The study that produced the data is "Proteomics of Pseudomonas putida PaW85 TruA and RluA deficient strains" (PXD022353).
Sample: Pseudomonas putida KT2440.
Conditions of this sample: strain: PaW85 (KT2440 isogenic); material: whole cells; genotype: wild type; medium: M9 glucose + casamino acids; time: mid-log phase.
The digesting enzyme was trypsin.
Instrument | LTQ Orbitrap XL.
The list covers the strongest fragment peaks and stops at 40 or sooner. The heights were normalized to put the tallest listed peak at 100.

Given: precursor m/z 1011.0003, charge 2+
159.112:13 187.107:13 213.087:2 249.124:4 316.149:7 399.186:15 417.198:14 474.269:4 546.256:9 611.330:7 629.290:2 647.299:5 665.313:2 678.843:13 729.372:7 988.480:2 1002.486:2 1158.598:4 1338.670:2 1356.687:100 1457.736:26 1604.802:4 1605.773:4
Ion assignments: a2 159.112, b2 187.107, int(TF) 249.124, b3 316.149, b4-18 399.186, b4 417.198, y5 474.269, b5-18 546.256, y6 611.330, b6-18 647.299, b6 665.313, y13^2+ 678.843, y14^2+ 729.372, y9 988.480, parent-17^2+ 1002.486, y11 1158.598, y13-18 1338.670, y13 1356.687, y14 1457.736, y15 1604.802
Candidate peptides:
1. SVETFTPTGLEFTHGAAQK [almost certain, 99%]
Modifications: none
Elemental formula: C90H137N23O30
Error: -2.0 ppm
Bonds covered: 9 of 18
Protein: Iron-sulfur cluster insertion protein ErpA (erpA, Q88QQ5)
Position in protein: 2-20
Organism: Pseudomonas putida
Neutral mass: 2019.986 Da
Stretches of unproven order: S1-V2, P7-T8, G9-L10, E11-T13, G15-K19